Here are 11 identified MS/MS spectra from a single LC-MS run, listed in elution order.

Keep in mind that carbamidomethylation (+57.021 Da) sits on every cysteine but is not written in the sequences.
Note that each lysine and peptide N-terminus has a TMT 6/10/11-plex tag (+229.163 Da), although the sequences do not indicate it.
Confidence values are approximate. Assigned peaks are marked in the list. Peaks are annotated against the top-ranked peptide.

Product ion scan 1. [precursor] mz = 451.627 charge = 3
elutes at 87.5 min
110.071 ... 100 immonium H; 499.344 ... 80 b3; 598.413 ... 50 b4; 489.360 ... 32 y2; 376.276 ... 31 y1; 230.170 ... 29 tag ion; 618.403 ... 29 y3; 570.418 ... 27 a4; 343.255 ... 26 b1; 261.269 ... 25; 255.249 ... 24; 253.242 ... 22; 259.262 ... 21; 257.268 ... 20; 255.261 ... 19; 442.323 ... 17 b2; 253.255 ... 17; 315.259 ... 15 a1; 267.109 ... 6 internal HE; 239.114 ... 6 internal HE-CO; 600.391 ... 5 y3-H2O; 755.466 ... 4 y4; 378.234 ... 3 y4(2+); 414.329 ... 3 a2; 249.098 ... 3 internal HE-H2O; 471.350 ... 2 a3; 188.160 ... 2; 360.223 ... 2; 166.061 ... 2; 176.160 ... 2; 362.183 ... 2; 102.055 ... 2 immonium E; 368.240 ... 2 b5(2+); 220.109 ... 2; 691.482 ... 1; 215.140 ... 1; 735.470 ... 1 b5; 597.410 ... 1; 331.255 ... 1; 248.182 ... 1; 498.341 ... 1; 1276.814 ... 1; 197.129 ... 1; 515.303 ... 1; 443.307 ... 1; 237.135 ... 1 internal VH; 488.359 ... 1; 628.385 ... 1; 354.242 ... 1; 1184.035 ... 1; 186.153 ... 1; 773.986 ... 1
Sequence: IVGVHEIK - confident, 99%
Monoisotopic mass: 1351.8593 Da | Intensity explained: 72% | Neutral mass: 1351.859 Da | Residues whose order the peaks leave open: none

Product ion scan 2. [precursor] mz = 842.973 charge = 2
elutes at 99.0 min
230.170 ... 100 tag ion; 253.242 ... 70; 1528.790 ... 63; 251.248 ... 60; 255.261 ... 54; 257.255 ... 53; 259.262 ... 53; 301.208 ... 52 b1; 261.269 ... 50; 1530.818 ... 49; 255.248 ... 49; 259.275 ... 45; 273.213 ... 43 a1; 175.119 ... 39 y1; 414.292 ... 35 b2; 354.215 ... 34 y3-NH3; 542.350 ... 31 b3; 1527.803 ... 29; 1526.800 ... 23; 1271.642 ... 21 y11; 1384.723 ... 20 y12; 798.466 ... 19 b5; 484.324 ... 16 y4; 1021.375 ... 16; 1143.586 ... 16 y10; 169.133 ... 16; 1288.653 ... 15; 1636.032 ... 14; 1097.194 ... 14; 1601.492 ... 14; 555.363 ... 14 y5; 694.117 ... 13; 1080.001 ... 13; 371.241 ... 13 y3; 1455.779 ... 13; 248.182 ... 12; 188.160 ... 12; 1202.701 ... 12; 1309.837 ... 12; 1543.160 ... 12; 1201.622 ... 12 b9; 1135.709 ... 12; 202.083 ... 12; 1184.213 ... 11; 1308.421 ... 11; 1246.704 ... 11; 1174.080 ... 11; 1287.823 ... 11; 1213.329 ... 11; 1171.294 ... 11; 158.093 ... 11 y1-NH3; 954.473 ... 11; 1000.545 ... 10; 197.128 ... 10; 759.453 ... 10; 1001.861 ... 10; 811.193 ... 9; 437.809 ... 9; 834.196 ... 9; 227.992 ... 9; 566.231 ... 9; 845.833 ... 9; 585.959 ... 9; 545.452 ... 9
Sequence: AIQQQSNMALPVR - confident, 99%
Monoisotopic mass: 1683.9293 Da | Intensity explained: 32% | Neutral mass: 1683.931 Da | Residues whose order the peaks leave open: S6-M8, P11-V12

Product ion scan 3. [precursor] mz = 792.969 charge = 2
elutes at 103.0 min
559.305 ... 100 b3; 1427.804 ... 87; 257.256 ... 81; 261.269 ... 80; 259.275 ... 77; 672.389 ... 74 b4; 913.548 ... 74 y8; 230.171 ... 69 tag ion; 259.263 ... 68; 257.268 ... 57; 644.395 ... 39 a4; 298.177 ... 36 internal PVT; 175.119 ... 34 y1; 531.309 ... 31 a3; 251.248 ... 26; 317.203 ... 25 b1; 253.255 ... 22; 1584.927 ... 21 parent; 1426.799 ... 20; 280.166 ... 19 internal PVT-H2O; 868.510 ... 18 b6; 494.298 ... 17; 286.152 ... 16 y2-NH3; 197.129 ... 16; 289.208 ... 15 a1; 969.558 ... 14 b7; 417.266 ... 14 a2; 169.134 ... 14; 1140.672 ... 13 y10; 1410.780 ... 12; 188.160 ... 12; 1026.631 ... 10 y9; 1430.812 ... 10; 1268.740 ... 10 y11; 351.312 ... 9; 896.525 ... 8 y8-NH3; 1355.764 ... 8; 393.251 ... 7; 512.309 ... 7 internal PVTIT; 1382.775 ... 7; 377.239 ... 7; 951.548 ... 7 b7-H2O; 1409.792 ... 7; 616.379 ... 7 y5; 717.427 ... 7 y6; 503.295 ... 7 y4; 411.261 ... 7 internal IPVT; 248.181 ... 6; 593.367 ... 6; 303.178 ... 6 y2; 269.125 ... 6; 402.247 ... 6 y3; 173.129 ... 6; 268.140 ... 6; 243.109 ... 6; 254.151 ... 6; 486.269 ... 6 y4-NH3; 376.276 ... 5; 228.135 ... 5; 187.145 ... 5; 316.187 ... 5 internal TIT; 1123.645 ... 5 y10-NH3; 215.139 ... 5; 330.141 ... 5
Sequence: SQNIPVTITVQR - confident, 99%
Monoisotopic mass: 1583.9198 Da | Intensity explained: 50% | Neutral mass: 1583.923 Da | Residues whose order the peaks leave open: P5-V6

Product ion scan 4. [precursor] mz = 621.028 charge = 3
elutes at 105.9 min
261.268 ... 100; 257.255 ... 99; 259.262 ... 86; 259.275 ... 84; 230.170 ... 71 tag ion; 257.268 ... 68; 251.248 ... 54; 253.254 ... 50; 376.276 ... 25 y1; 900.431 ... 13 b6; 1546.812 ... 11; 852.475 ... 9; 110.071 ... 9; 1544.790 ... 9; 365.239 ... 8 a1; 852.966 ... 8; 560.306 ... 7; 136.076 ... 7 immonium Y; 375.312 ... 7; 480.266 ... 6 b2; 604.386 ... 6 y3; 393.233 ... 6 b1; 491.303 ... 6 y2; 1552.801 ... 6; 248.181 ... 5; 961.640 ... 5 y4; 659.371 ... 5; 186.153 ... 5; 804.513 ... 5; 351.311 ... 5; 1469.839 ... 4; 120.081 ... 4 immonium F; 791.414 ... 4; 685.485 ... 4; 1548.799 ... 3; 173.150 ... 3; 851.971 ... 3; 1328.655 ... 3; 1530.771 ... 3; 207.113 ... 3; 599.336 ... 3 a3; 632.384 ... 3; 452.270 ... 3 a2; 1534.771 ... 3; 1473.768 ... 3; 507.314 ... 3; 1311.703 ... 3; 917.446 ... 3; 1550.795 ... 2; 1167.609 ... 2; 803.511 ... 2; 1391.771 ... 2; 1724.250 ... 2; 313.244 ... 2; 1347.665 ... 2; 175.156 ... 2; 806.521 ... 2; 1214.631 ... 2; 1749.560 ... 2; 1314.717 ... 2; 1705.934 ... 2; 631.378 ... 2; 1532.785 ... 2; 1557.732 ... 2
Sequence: YSFGTDKLDK - fairly confident, 90%
Monoisotopic mass: 1860.0601 Da | Intensity explained: 19% | Neutral mass: 1860.062 Da | Residues whose order the peaks leave open: F3-D6

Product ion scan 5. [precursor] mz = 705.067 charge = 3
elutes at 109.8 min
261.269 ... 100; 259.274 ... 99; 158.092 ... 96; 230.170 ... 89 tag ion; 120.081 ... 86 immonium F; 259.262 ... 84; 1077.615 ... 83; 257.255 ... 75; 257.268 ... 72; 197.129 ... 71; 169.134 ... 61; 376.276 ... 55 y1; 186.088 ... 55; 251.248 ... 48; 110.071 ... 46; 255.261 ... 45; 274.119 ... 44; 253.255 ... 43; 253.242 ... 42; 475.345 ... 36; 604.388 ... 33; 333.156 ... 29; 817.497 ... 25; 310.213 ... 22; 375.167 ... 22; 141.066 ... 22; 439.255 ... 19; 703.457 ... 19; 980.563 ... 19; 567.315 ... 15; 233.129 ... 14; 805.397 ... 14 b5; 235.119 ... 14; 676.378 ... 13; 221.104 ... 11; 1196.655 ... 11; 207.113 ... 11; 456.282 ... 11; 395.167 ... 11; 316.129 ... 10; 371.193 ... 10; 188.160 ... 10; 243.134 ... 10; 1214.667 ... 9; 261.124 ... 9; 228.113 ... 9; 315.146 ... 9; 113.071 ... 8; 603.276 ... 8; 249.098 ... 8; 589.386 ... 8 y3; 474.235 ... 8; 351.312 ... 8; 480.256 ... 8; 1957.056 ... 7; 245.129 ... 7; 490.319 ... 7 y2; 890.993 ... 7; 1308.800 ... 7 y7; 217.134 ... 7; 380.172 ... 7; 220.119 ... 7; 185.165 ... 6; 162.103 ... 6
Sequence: MSLEDKNTFVNK - fairly confident, 90%
Monoisotopic mass: 2112.1858 Da | Intensity explained: 14% | Neutral mass: 2112.179 Da | Residues whose order the peaks leave open: M1-D5, K6-F9

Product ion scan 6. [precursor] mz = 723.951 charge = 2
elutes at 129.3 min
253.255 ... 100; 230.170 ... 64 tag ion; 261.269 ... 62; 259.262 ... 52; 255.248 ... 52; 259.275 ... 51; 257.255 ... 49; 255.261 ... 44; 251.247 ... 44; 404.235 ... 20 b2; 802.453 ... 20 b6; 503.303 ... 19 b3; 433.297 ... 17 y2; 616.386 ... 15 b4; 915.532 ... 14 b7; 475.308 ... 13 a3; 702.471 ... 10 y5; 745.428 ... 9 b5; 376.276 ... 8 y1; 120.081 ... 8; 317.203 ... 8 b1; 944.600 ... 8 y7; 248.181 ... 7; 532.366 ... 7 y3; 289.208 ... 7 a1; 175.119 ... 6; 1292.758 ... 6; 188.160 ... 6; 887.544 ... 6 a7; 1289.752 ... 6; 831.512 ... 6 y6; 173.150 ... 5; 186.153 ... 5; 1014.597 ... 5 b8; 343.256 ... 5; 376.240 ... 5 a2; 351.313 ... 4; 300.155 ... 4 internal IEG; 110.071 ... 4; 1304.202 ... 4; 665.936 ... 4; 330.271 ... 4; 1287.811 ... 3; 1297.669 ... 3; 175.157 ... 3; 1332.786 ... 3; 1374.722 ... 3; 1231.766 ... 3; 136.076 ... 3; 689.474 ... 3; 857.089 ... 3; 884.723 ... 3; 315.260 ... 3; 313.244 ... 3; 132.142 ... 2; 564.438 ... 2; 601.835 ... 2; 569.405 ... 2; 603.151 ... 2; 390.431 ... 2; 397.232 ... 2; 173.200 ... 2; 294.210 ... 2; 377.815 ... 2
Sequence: SSVIEGLVGK - confident, 99%
Monoisotopic mass: 1445.8859 Da | Intensity explained: 31% | Neutral mass: 1445.887 Da | Residues whose order the peaks leave open: none

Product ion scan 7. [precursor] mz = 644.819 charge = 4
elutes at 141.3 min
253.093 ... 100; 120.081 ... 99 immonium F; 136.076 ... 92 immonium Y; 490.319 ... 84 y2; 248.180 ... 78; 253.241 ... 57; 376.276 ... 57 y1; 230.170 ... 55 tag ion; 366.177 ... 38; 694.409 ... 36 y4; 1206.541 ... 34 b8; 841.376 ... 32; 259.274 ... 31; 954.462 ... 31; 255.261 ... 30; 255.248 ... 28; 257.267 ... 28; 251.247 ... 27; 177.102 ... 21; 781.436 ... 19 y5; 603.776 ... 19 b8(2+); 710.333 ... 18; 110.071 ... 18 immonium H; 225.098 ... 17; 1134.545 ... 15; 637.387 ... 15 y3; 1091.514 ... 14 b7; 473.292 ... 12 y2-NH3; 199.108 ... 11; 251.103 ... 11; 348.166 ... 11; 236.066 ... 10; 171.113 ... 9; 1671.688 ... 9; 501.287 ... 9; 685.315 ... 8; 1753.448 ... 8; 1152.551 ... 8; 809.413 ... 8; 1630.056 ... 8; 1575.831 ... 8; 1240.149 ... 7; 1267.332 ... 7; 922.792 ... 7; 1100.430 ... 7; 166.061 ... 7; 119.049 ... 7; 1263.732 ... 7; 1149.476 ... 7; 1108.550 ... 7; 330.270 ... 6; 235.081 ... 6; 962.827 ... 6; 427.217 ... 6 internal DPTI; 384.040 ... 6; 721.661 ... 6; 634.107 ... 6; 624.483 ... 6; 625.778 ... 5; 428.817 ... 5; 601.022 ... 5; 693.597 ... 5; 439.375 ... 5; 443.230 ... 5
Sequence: DHLMSFMDPTIDYSGFNK - fairly confident, 90%
Monoisotopic mass: 2575.2493 Da | Intensity explained: 41% | Neutral mass: 2575.247 Da | Residues whose order the peaks leave open: D1-M7, P9-Y13

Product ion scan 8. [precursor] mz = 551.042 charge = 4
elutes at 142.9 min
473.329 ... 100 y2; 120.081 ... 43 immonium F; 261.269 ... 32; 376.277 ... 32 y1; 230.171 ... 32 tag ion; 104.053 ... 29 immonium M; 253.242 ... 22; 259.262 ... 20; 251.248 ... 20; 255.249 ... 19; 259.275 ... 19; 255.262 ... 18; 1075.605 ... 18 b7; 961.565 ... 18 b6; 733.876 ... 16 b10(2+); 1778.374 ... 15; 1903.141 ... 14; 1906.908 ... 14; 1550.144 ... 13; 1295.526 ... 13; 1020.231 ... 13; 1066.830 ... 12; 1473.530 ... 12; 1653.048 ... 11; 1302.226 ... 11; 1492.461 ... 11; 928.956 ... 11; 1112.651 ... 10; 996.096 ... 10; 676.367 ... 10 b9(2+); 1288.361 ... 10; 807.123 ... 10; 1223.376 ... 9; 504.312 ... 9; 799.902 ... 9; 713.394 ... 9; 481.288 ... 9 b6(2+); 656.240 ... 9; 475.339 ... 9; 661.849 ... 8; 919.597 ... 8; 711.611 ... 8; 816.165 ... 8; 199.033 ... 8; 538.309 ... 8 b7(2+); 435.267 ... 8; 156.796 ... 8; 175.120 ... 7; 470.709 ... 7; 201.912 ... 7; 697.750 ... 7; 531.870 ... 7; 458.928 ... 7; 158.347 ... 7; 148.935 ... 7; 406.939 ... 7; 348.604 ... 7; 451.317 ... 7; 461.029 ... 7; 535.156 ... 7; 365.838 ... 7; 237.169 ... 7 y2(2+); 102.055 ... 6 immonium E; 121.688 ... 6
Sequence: RVFITDNFEDMMPK - fairly confident, 90%
Monoisotopic mass: 2200.1426 Da | Intensity explained: 37% | Neutral mass: 2200.139 Da | Residues whose order the peaks leave open: R1-D6, F8-E9

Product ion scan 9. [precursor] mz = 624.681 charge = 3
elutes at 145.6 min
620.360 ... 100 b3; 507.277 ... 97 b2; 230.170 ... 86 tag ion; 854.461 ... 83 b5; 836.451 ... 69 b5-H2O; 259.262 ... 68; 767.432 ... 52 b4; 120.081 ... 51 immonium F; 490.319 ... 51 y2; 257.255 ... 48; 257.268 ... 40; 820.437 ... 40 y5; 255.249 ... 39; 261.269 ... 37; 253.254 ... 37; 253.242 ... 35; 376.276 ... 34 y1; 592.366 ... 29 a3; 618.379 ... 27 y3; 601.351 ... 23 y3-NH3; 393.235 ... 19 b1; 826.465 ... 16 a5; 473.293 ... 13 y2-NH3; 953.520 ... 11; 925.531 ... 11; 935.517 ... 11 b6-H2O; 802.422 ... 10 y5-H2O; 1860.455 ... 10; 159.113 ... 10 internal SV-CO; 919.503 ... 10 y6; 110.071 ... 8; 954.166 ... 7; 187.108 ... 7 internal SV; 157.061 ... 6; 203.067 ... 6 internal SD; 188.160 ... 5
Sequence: YNIFSVVSDQNK - confident, 99%
Monoisotopic mass: 1871.0195 Da | Intensity explained: 70% | Neutral mass: 1871.021 Da | Residues whose order the peaks leave open: S8-D9

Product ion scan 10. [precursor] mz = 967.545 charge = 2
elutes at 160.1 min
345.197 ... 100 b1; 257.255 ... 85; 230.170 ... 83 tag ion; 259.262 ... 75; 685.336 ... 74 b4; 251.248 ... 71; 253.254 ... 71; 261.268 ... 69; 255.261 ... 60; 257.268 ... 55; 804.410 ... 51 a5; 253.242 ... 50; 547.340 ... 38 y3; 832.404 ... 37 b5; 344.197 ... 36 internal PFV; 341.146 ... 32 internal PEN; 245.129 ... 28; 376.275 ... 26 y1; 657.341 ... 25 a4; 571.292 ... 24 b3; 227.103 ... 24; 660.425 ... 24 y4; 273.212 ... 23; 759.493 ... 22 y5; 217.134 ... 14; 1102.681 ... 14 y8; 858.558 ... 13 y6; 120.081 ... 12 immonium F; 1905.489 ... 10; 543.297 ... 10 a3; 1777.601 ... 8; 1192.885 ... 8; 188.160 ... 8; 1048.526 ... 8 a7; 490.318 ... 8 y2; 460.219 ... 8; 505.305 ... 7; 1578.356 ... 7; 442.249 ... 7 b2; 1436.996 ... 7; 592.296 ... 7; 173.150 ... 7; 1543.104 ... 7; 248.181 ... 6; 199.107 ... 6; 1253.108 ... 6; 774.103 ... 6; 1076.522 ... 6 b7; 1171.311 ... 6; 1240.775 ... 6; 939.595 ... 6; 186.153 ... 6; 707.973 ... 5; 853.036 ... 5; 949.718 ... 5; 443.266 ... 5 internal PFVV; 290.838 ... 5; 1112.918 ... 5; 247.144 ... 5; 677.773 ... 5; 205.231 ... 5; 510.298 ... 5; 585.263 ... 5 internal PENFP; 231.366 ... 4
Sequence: DPENFPFVVIGNK - confident, 99%
Monoisotopic mass: 1933.0715 Da | Intensity explained: 45% | Neutral mass: 1933.075 Da | Residues whose order the peaks leave open: P6-F7

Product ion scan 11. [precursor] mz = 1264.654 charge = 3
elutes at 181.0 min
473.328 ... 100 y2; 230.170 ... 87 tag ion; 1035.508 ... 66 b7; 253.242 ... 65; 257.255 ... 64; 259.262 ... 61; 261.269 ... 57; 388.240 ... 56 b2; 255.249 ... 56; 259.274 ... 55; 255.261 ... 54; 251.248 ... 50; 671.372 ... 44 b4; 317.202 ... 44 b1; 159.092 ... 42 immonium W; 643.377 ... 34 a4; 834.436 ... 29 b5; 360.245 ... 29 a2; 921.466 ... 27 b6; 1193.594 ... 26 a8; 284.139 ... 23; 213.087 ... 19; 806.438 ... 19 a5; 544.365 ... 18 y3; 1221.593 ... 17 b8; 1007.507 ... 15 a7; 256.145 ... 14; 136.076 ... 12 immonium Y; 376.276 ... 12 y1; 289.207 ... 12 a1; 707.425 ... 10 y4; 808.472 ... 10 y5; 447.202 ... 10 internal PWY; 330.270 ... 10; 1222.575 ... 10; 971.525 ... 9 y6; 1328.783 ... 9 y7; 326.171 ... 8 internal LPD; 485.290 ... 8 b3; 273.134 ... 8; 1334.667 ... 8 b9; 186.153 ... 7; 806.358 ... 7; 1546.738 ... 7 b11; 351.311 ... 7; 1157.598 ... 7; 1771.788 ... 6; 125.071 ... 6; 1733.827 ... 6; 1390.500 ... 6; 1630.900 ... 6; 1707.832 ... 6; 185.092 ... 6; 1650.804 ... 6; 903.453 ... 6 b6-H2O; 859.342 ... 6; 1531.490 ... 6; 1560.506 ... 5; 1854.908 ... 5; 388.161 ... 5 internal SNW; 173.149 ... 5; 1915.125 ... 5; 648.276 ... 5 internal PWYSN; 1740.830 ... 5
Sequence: SAPWYSNWLPDITGETDSVDKYTYAPK - confident, 99%
Monoisotopic mass: 3790.9339 Da | Intensity explained: 54% | Neutral mass: 3790.940 Da | Residues whose order the peaks leave open: P10-D11, I12-D20

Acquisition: Derived from Mytilus galloprovincialis. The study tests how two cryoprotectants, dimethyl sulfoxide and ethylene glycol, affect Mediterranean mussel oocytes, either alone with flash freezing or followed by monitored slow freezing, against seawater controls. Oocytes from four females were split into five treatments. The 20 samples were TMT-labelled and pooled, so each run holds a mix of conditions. Sample details: material: oocytes; multiplexed conditions: seawater control, DMSO 1.5 M, ethylene glycol 1.5 M, each cryoprotectant with flash freezing or monitored slow freezing; fraction: 6. Proteins were subjected to digestion with trypsin. Instrument = LTQ Orbitrap Elite.